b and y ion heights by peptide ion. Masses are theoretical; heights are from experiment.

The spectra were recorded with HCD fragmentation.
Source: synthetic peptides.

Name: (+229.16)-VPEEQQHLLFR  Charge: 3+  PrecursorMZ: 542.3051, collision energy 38
175.119 33 y1
322.187 20 y2
329.239 100 b1
343.211 21 y5²⁺
426.291 3 b2
435.271 45 y3
535.791 1 y8²⁺
539.280 11 b7²⁺
548.355 60 y4
555.334 54 b3
595.822 3 b8²⁺
648.838 6 y10²⁺
652.364 1 b9²⁺
684.377 32 b4
685.414 45 y5
812.435 13 b5
813.473 17 y6
940.494 12 b6
1070.574 2 y8

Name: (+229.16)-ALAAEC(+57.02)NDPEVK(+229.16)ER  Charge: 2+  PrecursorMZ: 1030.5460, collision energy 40
175.119 14 y1
301.207 48 b1
304.162 3 y2
414.291 35 b2
485.328 34 b3
556.366 14 b4
661.419 4 y3
685.408 9 b5
760.488 15 y4
845.439 3 b6
959.482 4 b7
986.583 100 y6
1074.509 24 b8
1101.610 2 y7
1375.684 3 y9

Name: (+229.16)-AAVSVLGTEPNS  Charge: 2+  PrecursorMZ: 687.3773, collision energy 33
220.093 18 y2
301.207 5 b1
317.146 100 y3
372.244 13 b2
446.188 1 y4
471.313 23 b3
558.345 35 b4
657.413 63 b5
770.497 41 b6
827.519 26 b7
928.567 26 b8
1057.609 42 b9

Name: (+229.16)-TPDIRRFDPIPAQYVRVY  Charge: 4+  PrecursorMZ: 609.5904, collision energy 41
182.081 2 y1
281.150 1 y2
331.218 24 b1
410.898 22 b8³⁺
437.251 3 y3
484.796 2 b6²⁺
536.319 6 y4
543.298 100 b3
615.843 11 b8²⁺
631.688 3 y15³⁺
664.370 2 b9²⁺
699.382 9 y5
720.912 1 b10²⁺
769.438 2 b11²⁺
827.441 7 y6
898.478 7 y7
995.531 19 y8
1205.668 16 y10

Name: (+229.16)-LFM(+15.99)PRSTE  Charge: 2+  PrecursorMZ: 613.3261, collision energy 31
148.060 20 y1
249.108 35 y2
336.140 8 y3
343.254 97 b1
445.760 35 b5²⁺
489.276 11 b6²⁺
490.323 63 b2
539.799 28 b7²⁺
589.294 58 y5
637.358 100 b3
736.329 9 y6
883.398 38 y7

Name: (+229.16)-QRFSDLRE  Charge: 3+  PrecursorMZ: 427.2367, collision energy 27
120.081 5 imm. F
148.060 2 y1
257.669 6 b2²⁺
304.162 1 y2
331.203 1 b3²⁺
358.229 3 b1
417.246 45 y3
432.232 100 b5²⁺
488.774 6 b6²⁺
532.273 4 y4
619.305 7 y5
766.373 3 y6

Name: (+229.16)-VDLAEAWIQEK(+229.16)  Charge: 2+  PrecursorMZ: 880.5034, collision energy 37
329.239 26 b1
376.276 47 y1
444.266 100 b2
505.318 30 y2
557.350 35 b3
628.387 35 b4
633.377 49 y3
746.461 34 y4
757.429 58 b5
828.466 72 b6
932.540 29 y5
1003.577 26 y6
1014.546 37 b7
1127.630 21 b8
1132.620 17 y7
1203.657 16 y8
1255.688 8 b9
1316.741 17 y9
1384.731 7 b10
1431.768 15 y10

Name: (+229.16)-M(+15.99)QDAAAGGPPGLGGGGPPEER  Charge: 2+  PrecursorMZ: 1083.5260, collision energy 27
175.119 38 y1
304.162 38 y2
377.206 24 b1
505.264 10 b2
620.291 100 b3
627.310 30 y5
684.331 9 y6
691.328 18 b4
741.353 9 y7
762.365 29 b5
798.374 14 y8
833.402 39 b6
855.396 30 y9
890.424 21 b7
947.445 40 b8
1044.498 14 b9
1122.554 11 y12
1219.607 40 y13
1276.628 19 y14
1311.656 12 b12
1333.650 36 y15
1368.678 6 b13
1404.687 22 y16
1475.724 12 y17
1539.742 6 b16
1546.761 43 y18
1661.788 8 y19

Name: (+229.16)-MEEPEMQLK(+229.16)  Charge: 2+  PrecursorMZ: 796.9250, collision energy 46
361.211 81 b1
376.276 46 y1
489.360 22 y2
490.253 100 b2
617.418 7 y3
619.296 56 b3
716.349 13 b4
748.459 8 y4
845.391 34 b5
877.501 2 y5
974.554 6 y6
976.432 6 b6
1104.490 2 b7

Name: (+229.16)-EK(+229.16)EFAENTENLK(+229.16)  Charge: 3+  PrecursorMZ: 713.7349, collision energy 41
302.205 1 y3²⁺
358.739 11 b2²⁺
359.213 25 b1
376.276 100 y1
423.260 77 b3²⁺
489.360 46 y2
496.794 60 b4²⁺
532.313 43 b5²⁺
596.834 57 b6²⁺
603.403 57 y3
653.856 63 b7²⁺
704.380 16 b8²⁺
716.471 8 b2
732.445 28 y4
768.901 17 b9²⁺
825.922 14 b10²⁺
833.493 18 y5
845.513 18 b3
890.996 3 y11²⁺
947.536 15 y6
992.582 22 b4
1063.619 11 b5
1076.578 7 y7
1147.616 6 y8
1192.661 9 b6
1294.684 4 y9
1306.704 7 b7
1407.752 2 b8
1423.727 3 y10
1536.795 2 b9
1650.838 1 b10

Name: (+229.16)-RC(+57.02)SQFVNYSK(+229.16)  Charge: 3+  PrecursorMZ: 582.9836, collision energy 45
193.639 9 b1²⁺
273.655 8 b2²⁺
317.171 26 b3²⁺
376.276 66 y1
381.200 72 b4²⁺
386.271 16 b1
454.734 37 b5²⁺
463.308 100 y2
504.268 14 b6²⁺
546.302 1 b2
561.290 25 b7²⁺
626.371 39 y3
633.334 39 b3
740.414 38 y4
761.393 47 b4
839.482 10 y5
908.461 25 b5
986.551 3 y6
1007.529 6 b6
1121.572 13 b7

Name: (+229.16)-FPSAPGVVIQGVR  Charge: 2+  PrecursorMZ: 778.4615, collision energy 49
175.119 86 y1
274.187 8 y2
331.209 17 y3
377.239 100 b1
459.267 11 y4
474.291 11 b2
561.323 33 b3
572.352 11 y5
632.361 47 b4
671.420 7 y6
729.413 2 b5
770.488 3 y7
786.435 39 b6
827.510 8 y8
885.503 10 b7
924.562 12 y9
984.572 1 b8
995.600 3 y10
1082.632 4 y11
1179.684 7 y12